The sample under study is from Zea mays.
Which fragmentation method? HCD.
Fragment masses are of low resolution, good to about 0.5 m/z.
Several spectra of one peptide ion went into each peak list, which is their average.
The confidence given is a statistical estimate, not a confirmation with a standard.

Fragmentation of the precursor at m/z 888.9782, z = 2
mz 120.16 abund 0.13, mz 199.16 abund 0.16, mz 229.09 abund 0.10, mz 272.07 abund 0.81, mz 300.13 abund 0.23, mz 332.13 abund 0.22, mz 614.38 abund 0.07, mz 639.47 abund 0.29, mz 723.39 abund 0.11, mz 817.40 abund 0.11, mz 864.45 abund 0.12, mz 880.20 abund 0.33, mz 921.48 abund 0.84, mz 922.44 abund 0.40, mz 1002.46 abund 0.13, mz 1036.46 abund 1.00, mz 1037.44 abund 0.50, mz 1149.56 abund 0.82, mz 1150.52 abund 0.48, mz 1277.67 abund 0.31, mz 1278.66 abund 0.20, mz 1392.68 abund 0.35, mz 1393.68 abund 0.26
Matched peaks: 864.45 -> y(7); 921.48 -> y(8) +G; 1036.46 -> y(9) +D; 1149.56 -> y(10) +L; 1277.67 -> y(11) +K; 639.47 -> y(11)^2; 1392.68 -> y(12) +D; 272.07 -> b(3) +TVA; 723.39 -> b(7)-18; 880.20 -> p-18^2; 922.44 -> y(8) isotope; 1037.44 -> y(9) isotope; 1150.52 -> y(10) isotope; 1278.66 -> y(11) isotope; 1393.68 -> y(12) isotope
Best match: TVALDKLDGEAYVNIR
Match probability: 90%
Competing matches: none
PTMs: none; Elemental formula: C78H129N21O26; Matched intensity: 86%; Bond coverage: 7 of 15; Order not shown by the fragments: T1-A3, E10-R16